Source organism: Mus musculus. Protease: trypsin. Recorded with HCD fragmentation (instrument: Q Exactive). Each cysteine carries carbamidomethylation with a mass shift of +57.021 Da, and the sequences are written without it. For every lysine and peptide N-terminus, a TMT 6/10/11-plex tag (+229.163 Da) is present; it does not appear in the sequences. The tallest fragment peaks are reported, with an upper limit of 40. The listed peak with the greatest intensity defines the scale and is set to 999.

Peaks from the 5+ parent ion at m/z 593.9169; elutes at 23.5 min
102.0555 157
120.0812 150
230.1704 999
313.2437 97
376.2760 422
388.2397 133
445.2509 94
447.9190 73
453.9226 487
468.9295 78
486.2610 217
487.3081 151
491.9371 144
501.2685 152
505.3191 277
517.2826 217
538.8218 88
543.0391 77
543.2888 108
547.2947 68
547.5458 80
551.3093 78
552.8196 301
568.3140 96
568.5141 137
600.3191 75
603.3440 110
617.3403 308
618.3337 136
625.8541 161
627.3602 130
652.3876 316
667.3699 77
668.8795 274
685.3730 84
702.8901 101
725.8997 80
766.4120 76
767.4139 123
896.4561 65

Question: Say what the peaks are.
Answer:
376.2760 → y1
505.3191 → y2
652.3876 → y3
767.4139 → y4
896.4561 → y5
627.3602 → y6^2
388.2397 → b2
517.2826 → b3
618.3337 → b4
552.8196 → b6^2
617.3403 → b7^2
487.3081 → y2-H2O
600.3191 → b4-H2O
102.0555 → immonium E
120.0812 → immonium F
230.1704 → intact tag

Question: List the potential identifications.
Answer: SAETEKEM[+15.9949]ANM[+15.9949]KEDFEK - strong